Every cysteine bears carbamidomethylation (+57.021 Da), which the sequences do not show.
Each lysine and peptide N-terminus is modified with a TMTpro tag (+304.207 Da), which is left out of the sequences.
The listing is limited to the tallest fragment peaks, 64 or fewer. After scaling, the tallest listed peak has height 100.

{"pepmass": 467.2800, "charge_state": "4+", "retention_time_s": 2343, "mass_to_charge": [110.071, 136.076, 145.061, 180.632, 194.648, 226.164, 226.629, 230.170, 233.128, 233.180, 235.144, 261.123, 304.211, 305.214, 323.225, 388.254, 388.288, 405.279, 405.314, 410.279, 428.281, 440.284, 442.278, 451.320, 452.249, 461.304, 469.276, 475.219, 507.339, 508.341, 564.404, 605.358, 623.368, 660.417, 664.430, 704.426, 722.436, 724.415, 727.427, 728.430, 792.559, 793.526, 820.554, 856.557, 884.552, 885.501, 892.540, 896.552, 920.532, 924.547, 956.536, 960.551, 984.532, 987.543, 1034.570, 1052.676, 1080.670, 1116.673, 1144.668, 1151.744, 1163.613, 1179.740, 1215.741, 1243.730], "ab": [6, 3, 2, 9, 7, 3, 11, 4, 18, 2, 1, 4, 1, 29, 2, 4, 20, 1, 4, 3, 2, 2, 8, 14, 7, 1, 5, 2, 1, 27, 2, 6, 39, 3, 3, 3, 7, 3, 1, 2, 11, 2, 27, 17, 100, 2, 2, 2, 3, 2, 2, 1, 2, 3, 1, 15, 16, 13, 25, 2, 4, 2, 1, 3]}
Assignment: M[Oxidation]KPYVDGK
Assignment confidence: 0.99
Modifications: oxidation on M1
Molecular formula: C66[13C]21H143N13[15N]6O22S
Calculated monoisotopic mass: 1865.0902 Da
Mass error: +0.3 ppm
Explained intensity: 69%
Precursor neutral mass: 1865.091 Da
Specificity: one end was not made by the enzyme
Peak labels:
mz,ion
884.552,b2
623.368,y3
305.214,whole tag
820.554,b2-CH4SO
508.341,y2
1144.668,b4
233.128,int. PY-CO
856.557,a2
1080.670,b4-CH4SO
451.320,y1
1116.673,a4
722.436,y4
452.249,b1
605.358,y3-H2O
261.123,int. PY
226.164,y1++
1243.730,b5
136.076,Imm-Y
704.426,y4-H2O
1179.740,b5-CH4SO
885.501,y5
475.219,int. PYVD
1215.741,a5

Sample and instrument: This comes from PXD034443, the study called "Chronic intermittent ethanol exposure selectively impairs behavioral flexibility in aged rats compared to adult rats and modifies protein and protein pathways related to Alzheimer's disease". The sample originates from Rattus norvegicus. The protease used was trypsin. Acquired on Q Exactive HF.